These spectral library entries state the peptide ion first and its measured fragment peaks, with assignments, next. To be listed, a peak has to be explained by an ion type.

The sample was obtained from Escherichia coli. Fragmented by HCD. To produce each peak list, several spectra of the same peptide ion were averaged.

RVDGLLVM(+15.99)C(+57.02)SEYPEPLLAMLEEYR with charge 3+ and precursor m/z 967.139
[120.081, 19.7] <b2-17^2>
[136.076, 71.9] <immonium Y>
[175.120, 25.1] <y1>
[450.754, 17.2] <b8^2>
[541.307, 25.2] <b5>
[596.268, 18.6] <y4>
[617.825, 29.3] <y10^2>
[654.395, 29.5] <b6>
[709.354, 26.1] <y5>
[730.877, 16.4] <y12^2>
[753.463, 46.4] <b7>
[754.458, 18.0] <b7 13C>
[812.411, 17.9] <y13^2>
[840.394, 28.6] <y6>
[900.501, 17.8] <b8>
[911.428, 55.4] <y7>
[1024.510, 35.1] <y8>
[1147.570, 21.4] <b10>
[1234.650, 79.4] <y10>
[1276.599, 54.2] <b11>
[1439.665, 37.9] <b12>
[1460.751, 100.0] <y12>
Reliability: firm

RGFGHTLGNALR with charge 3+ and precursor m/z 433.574
[110.072, 100.0] <immonium H>
[112.087, 7.0] <immonium R-17>
[120.081, 45.3] <immonium F>
[143.118, 10.9] <int LG-28>
[157.109, 4.3] <y1-18>
[157.134, 7.6] <int AL-28>
[158.092, 11.8] <y1-17>
[171.113, 9.6] <int LG>
[172.072, 4.0] <int GN>
[175.119, 48.4] <y1>
[185.129, 4.1] <int AL>
[187.144, 19.6] <int TL-28>
[197.128, 6.1] <int TL-18>
[215.139, 6.3] <int TL>
[243.109, 7.5] <int GNA>
[271.177, 4.9] <y2-17>
[278.143, 36.8] <b5^2>
[288.203, 4.5] <y2>
[319.661, 23.0] <b6-18^2>
[328.667, 22.5] <b6^2>
[359.240, 4.3] <y3>
[361.198, 6.2] <b3>
[390.224, 9.4] <a4>
[418.220, 47.7] <b4>
[427.571, 46.3] <precursor-18^3>
[461.736, 6.2] <b9-18^2>
[470.742, 4.7] <b9^2>
[473.283, 7.9] <y4>
[497.254, 5.3] <b10-18^2>
[513.279, 4.1] <y5-17>
[527.284, 9.2] <a5>
[530.305, 64.9] <y5>
[555.276, 17.4] <b5>
[643.389, 31.6] <y6>
[744.436, 17.2] <y7>
Reliability: firm